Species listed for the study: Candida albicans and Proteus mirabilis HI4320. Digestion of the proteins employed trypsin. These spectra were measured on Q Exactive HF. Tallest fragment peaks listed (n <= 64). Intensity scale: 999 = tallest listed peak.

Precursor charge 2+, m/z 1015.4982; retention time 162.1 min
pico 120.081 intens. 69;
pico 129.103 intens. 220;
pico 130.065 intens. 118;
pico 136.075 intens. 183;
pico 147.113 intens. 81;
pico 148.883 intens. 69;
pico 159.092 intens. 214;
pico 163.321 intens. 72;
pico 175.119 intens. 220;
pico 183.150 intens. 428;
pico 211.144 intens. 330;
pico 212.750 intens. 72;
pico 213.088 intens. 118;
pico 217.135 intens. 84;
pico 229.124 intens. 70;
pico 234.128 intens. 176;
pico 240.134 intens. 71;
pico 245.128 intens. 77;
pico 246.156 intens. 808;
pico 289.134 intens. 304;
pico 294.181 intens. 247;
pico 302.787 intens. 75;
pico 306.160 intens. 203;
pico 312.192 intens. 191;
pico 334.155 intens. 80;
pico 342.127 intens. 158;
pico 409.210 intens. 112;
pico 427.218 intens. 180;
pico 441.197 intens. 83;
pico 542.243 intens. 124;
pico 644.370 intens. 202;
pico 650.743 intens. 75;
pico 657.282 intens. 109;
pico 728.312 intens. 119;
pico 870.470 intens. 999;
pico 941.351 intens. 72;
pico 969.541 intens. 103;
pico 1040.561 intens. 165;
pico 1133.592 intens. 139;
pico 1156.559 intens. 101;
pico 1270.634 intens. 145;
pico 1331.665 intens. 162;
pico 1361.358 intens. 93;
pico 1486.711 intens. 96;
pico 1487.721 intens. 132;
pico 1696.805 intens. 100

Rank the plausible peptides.
WFPLTDDDAVPEGLLDAR - 0.99

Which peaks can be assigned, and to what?
Imm-F = 120.081, Imm-W = 159.092, y1 = 175.119, int PL-CO = 183.150, int PL = 211.144, int FP-CO = 217.135, int FP = 245.128, y2 = 246.156, int PLT-H2O = 294.181, a2 = 306.160, int PLT = 312.192, b2 = 334.155, int PLTD = 427.218, int PLTDD = 542.243, y6 = 644.370, y8 = 870.470, y9 = 969.541, y10 = 1040.561, y12 = 1270.634, y14 = 1486.711, y14 iso1 = 1487.721, y16 = 1696.805

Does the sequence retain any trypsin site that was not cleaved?
Zero.

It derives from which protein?
YcaO domain-containing protein (PMI0707, B4EVA0, Proteus mirabilis), residues 108 to 125.

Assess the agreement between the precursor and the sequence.
The error is +1.3 ppm, given a calculated m/z of 1015.4969.

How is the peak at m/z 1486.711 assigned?
Assignment for m/z 1486.711: y14, i.e. the last 14 residues (TDDDAVPEGLLDAR), charge 1+.